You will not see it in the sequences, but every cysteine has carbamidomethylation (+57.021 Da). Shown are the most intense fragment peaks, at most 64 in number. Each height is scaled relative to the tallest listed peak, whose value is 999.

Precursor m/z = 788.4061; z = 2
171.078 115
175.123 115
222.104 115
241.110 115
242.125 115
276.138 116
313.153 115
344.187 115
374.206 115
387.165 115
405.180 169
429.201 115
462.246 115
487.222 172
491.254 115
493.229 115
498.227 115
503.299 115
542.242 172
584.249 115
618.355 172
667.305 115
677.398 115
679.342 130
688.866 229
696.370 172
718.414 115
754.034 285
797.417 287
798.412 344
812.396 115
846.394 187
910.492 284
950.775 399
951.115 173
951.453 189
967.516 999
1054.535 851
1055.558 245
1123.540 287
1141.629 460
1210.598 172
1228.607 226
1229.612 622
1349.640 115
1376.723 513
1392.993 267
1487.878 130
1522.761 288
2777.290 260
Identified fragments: 679.34 y6-NH3; 696.37 y6; 797.42 y7; 910.49 y8; 967.52 y9; 1054.54 y10; 1210.60 y12-H2O; 1228.61 y12
Peptide call: VTFSSSGITFSSVTR
Confidence: 90%
Modified residues: none | Molecular formula: C69H110N18O24 | Monoisotopic mass: 1574.7940 Da | Cleavages seen: 6 of 14 | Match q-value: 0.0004 | Source protein: Junctional adhesion molecule A (F11r, O88792) | Residues: 86-100 | Organism: Mus musculus | Neutral mass: 1574.798 Da

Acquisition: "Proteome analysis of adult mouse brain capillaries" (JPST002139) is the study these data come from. In terms of species, the sample is from Mus musculus. The protein sample was treated with trypsin for digestion. The instrument used was TripleTOF 5600.